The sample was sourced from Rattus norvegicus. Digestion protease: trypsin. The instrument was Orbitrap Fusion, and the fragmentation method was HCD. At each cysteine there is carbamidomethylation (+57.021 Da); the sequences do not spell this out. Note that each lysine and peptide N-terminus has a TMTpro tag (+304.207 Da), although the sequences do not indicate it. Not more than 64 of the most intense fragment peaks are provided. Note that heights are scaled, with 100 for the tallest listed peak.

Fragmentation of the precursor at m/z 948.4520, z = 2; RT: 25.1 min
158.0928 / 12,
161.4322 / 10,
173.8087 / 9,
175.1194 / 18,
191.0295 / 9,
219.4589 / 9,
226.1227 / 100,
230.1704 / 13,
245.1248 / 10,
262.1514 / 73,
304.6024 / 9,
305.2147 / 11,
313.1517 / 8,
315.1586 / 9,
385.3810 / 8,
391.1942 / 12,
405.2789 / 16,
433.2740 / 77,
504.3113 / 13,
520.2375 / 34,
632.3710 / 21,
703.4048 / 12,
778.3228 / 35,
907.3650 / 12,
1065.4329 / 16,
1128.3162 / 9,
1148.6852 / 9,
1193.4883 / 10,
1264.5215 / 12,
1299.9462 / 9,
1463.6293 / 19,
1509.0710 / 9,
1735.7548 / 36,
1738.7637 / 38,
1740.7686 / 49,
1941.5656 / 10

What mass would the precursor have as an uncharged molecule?
1894.889 Da, from (m/z − 1.00728) × 2.

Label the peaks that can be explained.
158.0928	y1-NH3+
175.1194	y1+
245.1248	y2-NH3+
262.1514	y2+
305.2147	whole tag
391.1942	y3+
405.2789	a1+
433.2740	b1+
504.3113	b2+
520.2375	y4+
632.3710	b3+
703.4048	b4+
778.3228	y6+
907.3650	y7+
1065.4329	y9+
1193.4883	y10+
1264.5215	y11+
1463.6293	y13+

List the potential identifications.
QAQAQGTEEEEESR (0.99)

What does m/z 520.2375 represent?
The peak at m/z 520.2375 is y4+: the last 4 residues (EESR), charge 1+.

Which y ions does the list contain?
y1, y2, y3, y4, y6, y7, y9, y10, y11 and y13.

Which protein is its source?
DnaJ homolog subfamily C member 17 (Dnajc17, D3ZSC8), residues 106 to 119; number of other genes with the same peptide: 1.

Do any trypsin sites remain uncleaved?
No missed cleavages.